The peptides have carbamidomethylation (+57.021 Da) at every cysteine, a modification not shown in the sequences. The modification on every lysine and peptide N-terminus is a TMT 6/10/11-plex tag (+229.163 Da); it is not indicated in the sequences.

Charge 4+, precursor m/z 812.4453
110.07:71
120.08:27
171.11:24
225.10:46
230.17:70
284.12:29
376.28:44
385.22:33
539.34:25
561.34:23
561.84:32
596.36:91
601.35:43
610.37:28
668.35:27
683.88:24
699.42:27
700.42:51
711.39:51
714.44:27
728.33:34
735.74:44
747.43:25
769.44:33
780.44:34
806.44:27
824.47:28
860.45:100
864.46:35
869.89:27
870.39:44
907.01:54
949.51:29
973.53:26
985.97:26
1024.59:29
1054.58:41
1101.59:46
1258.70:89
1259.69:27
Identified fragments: [(376.28, "y1+ +K"), (539.34, "y2+ +Y"), (596.36, "y3+ +G"), (711.39, "y4+ +N(deam)"), (824.47, "y5+ +I"), (1024.59, "y7+ +SI"), (1258.70, "y9+ +PH"), (907.01, "y15++"), (601.35, "b4+"), (700.42, "b5+ +V"), (860.45, "b6+ +C"), (973.53, "b7+ +L"), (1101.59, "b8+ +Q"), (1259.69, "b22-H2O++"), (171.11, "VA internal"), (225.10, "HS internal"), (110.07, "imm H"), (230.17, "tag ion")]
Best candidate: NVASVCLQIGYPTVASVPHSIIN(deam)GYK
Est. probability: 0.99
Could also be: none
Modified residues: deamidation on N23
Elemental formula: C141[13C]8H238N34[15N]2O42S
Calculated monoisotopic mass: 3245.7524 Da
Precursor error: -0.1 ppm
Explained intensity: 57%
From protein: Large ribosomal subunit protein uL10 (RPLP0, A0ABI7ZXW2)
Protein's organism: Felis catus
Precursor neutral mass: 3245.752 Da

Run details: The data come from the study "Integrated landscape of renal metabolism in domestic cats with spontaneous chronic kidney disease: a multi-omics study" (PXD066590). The sample was taken from Felis catus. Sample details: material: kidney medulla. Digestion protease: trypsin. Recorded on Orbitrap Fusion Lumos.